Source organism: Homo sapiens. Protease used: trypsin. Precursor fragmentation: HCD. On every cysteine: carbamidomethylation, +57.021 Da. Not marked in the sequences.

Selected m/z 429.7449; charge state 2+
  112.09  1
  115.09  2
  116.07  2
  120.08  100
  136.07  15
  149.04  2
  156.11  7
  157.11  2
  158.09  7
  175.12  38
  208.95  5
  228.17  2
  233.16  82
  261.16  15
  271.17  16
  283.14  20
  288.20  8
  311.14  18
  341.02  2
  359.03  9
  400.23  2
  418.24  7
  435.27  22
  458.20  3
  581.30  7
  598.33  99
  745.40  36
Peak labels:
* 175.12 = y1+ +R
* 288.20 = y2+ +L
* 435.27 = y3+ +F
* 598.33 = y4+ +Y
* 745.40 = y5+ +F
* 261.16 = b2+ +IF
* 157.11 = y1-H2O+
* 158.09 = y1-NH3+
* 271.17 = y2-NH3+
* 418.24 = y3-NH3+
* 581.30 = y4-NH3+
* 233.16 = a2+
* 283.14 = internal FY-CO
* 311.14 = internal FY
* 458.20 = internal FYF
* 112.09 = imm R-NH3
* 120.08 = imm F
* 136.07 = imm Y
Peptide matches:
* IFYFLR | 99%
Molecular formula: C45H63N9O8; Error: -5.5 ppm; Explained intensity: 94%; Bonds covered: 5 of 5; Neutral mass: 857.475 Da